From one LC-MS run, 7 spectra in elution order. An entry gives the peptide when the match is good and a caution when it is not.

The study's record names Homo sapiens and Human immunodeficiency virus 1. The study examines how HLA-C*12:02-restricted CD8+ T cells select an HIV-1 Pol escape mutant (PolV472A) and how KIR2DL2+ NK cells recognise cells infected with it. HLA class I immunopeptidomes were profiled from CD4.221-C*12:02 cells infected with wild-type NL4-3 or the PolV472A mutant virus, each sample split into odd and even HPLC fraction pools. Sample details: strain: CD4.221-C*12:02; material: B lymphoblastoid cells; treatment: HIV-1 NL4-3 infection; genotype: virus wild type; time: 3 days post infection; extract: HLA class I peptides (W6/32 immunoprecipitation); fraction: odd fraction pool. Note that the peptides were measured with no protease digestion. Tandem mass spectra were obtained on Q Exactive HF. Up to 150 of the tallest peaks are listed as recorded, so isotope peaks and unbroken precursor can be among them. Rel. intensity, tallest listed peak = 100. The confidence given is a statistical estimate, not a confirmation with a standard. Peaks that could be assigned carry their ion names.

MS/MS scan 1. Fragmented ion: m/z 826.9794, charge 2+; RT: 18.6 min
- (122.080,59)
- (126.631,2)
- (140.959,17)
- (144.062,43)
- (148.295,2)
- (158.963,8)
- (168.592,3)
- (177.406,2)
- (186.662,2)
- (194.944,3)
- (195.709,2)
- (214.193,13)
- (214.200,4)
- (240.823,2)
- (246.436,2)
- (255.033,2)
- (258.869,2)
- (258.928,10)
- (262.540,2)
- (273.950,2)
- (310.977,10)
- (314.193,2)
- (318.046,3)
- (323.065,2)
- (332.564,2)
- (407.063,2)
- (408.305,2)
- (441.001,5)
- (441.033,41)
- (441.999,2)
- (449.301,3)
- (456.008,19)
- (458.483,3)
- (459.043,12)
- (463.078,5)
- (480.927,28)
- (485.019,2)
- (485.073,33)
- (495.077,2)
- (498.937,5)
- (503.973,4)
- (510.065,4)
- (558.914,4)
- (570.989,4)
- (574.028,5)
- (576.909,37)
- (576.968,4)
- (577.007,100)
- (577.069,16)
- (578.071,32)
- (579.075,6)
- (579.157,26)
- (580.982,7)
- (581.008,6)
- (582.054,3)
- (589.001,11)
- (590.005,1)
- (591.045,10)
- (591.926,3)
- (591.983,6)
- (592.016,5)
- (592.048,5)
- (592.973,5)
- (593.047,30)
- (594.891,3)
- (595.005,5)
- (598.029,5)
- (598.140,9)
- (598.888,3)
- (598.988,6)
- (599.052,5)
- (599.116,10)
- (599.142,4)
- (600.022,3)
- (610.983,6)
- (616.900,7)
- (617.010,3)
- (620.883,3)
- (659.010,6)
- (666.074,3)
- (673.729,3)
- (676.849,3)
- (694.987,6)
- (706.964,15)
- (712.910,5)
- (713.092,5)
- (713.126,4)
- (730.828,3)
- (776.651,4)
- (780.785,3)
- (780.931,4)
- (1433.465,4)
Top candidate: not identified
Measured neutral mass: 1651.944 Da

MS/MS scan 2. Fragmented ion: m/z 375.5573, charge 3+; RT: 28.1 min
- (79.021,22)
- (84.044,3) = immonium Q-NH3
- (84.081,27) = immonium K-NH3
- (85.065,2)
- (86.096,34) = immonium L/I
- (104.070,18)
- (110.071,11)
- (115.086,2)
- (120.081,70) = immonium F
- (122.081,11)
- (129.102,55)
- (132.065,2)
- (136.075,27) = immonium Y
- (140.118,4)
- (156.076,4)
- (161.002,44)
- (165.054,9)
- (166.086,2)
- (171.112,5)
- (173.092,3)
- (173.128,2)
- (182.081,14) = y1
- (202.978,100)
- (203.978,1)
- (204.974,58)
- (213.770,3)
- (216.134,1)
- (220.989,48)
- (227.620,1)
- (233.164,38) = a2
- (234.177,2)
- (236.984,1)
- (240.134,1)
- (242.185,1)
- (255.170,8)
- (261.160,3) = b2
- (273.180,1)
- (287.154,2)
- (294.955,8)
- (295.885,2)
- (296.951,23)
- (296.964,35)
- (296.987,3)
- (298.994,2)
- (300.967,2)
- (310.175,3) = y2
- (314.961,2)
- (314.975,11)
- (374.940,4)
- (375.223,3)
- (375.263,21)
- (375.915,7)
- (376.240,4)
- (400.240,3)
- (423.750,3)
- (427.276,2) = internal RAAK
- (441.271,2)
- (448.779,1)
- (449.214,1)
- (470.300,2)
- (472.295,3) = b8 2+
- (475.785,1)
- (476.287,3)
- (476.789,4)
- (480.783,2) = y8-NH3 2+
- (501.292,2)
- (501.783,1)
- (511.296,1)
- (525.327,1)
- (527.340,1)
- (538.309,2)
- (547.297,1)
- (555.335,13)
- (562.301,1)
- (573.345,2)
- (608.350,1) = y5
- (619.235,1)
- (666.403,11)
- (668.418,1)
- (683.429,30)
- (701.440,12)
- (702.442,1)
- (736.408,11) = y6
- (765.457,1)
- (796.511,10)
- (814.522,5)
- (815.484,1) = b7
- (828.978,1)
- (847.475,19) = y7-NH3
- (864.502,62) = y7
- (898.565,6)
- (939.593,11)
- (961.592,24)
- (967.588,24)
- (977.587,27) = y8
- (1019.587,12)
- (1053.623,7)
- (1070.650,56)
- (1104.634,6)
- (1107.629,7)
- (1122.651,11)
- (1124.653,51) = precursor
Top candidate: FIKQRAAKY (95%)
Error: -0.1 ppm | Bond coverage: 6 of 8 | Measured neutral mass: 1123.650 Da | Order not fixed by the main ion series: R5-A7

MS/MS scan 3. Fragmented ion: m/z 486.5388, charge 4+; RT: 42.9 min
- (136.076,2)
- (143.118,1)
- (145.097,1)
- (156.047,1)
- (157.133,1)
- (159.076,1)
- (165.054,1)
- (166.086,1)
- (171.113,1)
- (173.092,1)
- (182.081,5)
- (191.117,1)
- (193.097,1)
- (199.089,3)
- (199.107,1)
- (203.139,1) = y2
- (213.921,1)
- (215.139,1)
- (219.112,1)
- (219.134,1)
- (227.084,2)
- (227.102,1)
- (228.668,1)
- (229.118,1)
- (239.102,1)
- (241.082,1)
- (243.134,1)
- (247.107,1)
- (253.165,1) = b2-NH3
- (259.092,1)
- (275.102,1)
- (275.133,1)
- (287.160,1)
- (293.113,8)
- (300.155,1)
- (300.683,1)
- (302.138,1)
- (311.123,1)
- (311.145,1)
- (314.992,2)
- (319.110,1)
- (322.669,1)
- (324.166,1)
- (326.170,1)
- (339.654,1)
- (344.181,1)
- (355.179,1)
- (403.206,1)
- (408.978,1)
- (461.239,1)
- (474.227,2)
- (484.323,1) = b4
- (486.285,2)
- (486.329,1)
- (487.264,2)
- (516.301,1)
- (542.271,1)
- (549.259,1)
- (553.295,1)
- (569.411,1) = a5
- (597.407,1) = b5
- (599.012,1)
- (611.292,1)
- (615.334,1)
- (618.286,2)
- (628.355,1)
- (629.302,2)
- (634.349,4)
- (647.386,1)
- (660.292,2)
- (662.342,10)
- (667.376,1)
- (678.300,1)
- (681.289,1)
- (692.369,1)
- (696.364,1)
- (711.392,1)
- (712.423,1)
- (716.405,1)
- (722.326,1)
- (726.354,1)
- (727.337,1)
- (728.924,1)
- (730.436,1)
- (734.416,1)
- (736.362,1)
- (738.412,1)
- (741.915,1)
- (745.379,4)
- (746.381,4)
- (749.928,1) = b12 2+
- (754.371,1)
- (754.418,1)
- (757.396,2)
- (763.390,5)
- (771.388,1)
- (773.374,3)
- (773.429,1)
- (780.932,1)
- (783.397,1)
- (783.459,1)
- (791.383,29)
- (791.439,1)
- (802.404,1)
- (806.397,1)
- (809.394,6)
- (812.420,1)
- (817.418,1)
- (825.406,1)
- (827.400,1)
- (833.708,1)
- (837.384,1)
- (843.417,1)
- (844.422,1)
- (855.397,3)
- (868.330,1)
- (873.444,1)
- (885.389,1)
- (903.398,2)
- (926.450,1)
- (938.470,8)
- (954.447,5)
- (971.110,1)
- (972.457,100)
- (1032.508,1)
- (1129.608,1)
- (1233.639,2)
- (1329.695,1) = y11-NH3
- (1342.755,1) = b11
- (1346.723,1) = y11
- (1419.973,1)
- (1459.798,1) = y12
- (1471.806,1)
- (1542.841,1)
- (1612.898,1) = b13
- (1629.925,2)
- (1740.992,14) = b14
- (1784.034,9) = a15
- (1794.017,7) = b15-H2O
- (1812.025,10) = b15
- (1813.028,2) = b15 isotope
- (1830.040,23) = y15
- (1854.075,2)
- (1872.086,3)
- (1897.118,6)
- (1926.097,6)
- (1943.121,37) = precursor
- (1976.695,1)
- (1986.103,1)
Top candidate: IRTLLQARNFERNKAI (80%)
Measured neutral mass: 1942.126 Da
Likely interfering peptide: FASHVSPEV, charge 2, m/z 486.74; its peaks: 219.112 [b2], 344.181 [y3], 542.271 [b5], 629.302 [b6], 726.354 [b7], 754.371 [y7], 825.406 [y8], 855.397 [b8]

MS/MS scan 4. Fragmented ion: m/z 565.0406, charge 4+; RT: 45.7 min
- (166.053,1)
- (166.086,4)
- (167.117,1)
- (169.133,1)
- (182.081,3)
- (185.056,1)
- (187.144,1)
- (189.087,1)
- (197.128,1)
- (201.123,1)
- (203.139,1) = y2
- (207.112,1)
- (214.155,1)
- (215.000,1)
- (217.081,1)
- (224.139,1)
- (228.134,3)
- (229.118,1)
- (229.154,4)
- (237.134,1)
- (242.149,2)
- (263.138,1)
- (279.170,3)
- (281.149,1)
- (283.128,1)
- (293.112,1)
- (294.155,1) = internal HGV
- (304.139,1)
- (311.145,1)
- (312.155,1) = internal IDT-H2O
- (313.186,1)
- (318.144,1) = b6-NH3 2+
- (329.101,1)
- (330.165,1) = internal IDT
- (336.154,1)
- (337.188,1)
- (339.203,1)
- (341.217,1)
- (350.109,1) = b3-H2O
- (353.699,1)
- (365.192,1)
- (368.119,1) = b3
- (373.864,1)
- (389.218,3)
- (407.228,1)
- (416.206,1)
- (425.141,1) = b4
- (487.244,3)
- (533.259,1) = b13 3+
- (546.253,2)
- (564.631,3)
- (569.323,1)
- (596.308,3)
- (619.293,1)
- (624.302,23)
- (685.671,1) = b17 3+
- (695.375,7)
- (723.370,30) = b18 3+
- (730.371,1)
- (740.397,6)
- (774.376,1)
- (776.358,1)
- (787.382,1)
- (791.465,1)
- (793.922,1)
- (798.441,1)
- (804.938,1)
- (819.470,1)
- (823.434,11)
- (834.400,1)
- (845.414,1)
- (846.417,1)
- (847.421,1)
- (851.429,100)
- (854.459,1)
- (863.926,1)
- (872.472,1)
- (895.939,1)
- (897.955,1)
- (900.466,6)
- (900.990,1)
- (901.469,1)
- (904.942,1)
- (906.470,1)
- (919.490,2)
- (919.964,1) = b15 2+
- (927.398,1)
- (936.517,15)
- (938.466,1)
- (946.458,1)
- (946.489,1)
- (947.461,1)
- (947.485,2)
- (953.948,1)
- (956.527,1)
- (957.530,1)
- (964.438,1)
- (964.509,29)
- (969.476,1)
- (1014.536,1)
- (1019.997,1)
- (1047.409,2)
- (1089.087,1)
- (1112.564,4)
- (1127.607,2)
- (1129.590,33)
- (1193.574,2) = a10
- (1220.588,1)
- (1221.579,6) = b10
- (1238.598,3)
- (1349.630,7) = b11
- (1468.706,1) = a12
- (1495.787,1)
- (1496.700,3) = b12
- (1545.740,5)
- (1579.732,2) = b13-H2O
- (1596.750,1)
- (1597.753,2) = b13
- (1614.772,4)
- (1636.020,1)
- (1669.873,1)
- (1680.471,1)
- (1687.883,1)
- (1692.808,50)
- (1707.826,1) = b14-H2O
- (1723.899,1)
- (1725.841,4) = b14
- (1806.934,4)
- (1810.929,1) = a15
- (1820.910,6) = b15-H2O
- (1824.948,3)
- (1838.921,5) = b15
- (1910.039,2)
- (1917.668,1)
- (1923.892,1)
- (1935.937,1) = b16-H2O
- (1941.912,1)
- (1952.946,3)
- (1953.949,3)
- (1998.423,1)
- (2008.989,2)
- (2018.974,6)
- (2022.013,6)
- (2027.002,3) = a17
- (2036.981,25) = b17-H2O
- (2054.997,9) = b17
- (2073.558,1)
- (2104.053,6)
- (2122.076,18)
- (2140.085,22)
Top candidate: DDHGVKFREHQFTKIDTIA (95%)
Error: +2.0 ppm | Bond coverage: 10 of 18 | Measured neutral mass: 2256.133 Da | Order not fixed by the main ion series: D1-H3, V5-H10, D16-T17

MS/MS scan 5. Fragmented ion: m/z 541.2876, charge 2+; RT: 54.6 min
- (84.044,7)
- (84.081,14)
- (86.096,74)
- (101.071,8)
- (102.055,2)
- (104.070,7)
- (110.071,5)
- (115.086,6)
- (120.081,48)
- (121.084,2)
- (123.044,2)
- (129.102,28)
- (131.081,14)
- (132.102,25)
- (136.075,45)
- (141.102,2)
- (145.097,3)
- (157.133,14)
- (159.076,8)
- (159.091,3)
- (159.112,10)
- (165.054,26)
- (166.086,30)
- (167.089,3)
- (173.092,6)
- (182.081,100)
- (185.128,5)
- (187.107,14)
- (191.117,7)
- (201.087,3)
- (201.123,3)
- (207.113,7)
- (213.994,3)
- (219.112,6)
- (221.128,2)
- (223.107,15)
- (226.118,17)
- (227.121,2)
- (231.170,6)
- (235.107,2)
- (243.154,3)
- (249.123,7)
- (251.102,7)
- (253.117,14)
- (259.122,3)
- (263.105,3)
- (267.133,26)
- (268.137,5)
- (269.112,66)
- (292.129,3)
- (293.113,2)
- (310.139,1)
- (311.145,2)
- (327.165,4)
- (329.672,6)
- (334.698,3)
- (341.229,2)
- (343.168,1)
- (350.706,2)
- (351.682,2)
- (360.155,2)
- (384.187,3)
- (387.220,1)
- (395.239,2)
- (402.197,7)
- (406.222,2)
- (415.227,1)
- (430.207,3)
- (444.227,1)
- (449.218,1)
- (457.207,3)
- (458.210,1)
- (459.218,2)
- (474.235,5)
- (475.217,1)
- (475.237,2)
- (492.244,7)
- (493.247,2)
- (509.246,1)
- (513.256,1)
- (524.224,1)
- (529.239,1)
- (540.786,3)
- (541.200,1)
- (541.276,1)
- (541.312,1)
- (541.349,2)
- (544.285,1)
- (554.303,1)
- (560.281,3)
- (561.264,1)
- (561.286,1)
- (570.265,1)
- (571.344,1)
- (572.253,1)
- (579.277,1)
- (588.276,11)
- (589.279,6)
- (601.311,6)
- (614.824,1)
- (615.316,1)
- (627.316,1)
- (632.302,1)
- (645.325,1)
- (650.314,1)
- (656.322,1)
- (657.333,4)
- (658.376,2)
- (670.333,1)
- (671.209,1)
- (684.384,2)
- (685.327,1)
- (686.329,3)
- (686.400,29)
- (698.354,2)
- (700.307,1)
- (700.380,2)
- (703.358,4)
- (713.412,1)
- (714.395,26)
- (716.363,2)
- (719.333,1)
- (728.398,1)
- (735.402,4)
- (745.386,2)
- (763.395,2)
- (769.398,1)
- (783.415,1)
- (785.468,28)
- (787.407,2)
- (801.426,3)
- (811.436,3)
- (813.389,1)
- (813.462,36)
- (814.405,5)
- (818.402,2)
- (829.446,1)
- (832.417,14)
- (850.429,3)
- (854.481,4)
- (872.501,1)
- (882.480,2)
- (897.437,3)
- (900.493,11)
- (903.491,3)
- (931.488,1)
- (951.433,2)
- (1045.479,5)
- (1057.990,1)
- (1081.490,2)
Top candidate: unidentified
Measured neutral mass: 1080.561 Da
Seems to contain ions of: SAKDWPQTF, charge 2, m/z 540.26; its peaks: 159.076 [b2], 166.086 [y1], 267.133 [y2], 402.197 [b4], 492.244 [y4], 588.276 [b5], 685.327 [b6], 813.389 [b7]

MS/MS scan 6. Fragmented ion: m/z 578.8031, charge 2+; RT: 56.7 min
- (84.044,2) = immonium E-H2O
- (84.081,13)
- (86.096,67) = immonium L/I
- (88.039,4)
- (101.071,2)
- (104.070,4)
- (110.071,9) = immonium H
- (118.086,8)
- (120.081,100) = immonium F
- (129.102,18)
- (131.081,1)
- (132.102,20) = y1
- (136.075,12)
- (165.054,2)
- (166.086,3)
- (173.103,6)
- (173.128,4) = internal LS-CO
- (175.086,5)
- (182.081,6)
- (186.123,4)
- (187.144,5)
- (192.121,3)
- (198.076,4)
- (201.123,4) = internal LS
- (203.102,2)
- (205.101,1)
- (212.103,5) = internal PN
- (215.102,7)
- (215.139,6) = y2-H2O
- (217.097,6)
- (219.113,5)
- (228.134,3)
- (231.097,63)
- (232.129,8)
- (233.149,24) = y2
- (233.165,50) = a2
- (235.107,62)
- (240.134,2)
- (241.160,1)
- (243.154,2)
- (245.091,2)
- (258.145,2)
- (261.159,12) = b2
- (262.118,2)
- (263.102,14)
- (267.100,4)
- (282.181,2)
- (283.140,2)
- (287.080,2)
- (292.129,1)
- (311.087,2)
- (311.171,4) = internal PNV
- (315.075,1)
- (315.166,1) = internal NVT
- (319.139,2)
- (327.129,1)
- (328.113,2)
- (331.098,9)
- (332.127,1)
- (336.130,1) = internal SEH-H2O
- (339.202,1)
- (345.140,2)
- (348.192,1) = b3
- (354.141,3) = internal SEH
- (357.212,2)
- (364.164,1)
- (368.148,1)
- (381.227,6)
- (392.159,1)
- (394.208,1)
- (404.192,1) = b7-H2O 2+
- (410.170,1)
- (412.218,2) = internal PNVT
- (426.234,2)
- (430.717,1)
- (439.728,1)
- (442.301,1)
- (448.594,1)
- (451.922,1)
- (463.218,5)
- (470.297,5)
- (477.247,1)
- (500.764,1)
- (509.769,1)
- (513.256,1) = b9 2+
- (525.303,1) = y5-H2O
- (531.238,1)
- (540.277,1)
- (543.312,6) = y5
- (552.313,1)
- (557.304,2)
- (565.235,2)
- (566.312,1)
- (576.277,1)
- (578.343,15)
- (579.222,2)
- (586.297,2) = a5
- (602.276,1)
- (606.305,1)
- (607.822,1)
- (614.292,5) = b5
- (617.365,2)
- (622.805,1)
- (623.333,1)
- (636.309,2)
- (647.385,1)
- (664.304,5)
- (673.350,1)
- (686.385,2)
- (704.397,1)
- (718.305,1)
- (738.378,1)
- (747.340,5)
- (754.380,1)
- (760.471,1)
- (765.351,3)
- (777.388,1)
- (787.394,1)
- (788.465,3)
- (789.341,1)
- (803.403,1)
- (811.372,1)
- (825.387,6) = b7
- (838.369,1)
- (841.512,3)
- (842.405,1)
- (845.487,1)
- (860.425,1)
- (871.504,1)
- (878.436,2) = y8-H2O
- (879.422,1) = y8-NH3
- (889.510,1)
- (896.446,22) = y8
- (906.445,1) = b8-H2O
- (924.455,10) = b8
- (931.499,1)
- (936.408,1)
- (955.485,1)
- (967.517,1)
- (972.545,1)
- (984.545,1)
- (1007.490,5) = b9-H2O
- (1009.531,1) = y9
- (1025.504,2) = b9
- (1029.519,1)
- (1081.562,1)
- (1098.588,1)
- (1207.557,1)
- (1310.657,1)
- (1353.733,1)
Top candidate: FLSEHPNVTL (85%)
Error: -0.7 ppm | Bond coverage: 7 of 9 | Measured neutral mass: 1155.592 Da | Order not fixed by the main ion series: E4-H5, P6-N7

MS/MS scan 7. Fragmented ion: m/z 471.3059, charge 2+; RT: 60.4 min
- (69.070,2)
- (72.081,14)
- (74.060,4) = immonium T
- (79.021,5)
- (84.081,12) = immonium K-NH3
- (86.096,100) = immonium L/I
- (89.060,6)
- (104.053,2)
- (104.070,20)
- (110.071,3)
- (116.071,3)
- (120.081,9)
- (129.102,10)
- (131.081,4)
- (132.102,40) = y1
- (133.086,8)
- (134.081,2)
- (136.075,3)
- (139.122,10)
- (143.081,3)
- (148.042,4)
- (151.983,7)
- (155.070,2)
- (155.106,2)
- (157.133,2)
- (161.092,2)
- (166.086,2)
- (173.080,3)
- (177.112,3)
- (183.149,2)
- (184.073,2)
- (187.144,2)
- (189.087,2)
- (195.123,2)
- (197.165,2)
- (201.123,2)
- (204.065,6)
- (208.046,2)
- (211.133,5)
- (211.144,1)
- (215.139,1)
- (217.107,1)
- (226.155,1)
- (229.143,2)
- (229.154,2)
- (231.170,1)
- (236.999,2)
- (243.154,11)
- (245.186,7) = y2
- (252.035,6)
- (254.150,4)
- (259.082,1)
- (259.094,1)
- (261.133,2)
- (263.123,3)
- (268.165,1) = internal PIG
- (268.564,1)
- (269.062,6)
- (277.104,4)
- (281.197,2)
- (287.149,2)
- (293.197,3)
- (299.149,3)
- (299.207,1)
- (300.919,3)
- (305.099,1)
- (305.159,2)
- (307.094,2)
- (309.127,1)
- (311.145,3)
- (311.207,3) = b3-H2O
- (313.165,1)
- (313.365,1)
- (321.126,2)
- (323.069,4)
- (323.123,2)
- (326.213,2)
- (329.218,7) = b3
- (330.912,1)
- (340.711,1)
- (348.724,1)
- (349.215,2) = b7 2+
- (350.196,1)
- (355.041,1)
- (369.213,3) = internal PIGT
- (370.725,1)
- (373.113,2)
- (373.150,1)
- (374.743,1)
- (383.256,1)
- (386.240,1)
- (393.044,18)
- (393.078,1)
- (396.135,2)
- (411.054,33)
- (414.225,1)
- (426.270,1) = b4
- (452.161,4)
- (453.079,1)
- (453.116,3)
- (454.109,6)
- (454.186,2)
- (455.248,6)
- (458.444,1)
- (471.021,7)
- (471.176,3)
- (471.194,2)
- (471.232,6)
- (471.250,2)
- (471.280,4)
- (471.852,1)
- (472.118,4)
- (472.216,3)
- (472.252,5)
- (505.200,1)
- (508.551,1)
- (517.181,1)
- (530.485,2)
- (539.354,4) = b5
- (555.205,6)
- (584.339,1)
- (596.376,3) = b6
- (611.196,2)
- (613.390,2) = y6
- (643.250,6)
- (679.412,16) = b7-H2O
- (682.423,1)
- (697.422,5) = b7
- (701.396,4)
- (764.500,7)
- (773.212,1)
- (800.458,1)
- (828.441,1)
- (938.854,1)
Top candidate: KSIPIGTIL (95%)
Error: +1.6 ppm | Bond coverage: 6 of 8 | Measured neutral mass: 940.597 Da | Order not fixed by the main ion series: K1-I3